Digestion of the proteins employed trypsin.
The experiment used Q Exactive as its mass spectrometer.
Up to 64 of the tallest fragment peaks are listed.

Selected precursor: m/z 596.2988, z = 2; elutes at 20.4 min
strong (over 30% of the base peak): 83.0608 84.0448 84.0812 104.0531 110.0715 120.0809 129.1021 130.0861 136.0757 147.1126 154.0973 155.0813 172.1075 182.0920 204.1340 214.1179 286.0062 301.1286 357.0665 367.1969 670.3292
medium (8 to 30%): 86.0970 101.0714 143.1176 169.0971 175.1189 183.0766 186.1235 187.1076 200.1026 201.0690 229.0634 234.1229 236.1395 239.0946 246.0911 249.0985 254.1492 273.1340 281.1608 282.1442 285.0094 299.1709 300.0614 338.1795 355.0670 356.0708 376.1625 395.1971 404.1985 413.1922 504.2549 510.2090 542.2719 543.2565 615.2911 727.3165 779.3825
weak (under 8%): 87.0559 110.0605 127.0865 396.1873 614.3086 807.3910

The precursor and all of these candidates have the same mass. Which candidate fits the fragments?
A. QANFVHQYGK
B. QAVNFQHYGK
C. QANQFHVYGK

Answer: B
In terms of matched b and y ions, the counts are 4 for A, 7 for B and 4 for C.

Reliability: 99%
Peak identities: 147.1126 = y1+, 204.1340 = y2+, 367.1969 = y3+, 504.2549 = y4+, 779.3825 = y6+, 200.1026 = b2+, 299.1709 = b3+, 129.1021 = y1-H2O+, 130.0861 = y1-NH3+, 186.1235 = y2-H2O+, 187.1076 = y2-NH3+, 615.2911 = y5-NH3+, 182.0920 = b2-H2O+, 183.0766 = b2-NH3+, 281.1608 = b3-H2O+, 282.1442 = b3-NH3+, 396.1873 = b4-NH3+, 542.2719 = b5-H2O+, 543.2565 = b5-NH3+, 670.3292 = b6-H2O+, 807.3910 = b7-H2O+, 404.1985 = b7-H2O++, 101.0714 = a1+, 172.1075 = a2+, 214.1179 = VN internal, 273.1340 = HY-CO internal, 301.1286 = HY internal, 413.1922 = FQH internal, 84.0448 = imm. Q-NH3, 84.0812 = imm. K-NH3, 87.0559 = imm. N, 110.0715 = imm. H, 120.0809 = imm. F, 136.0757 = imm. Y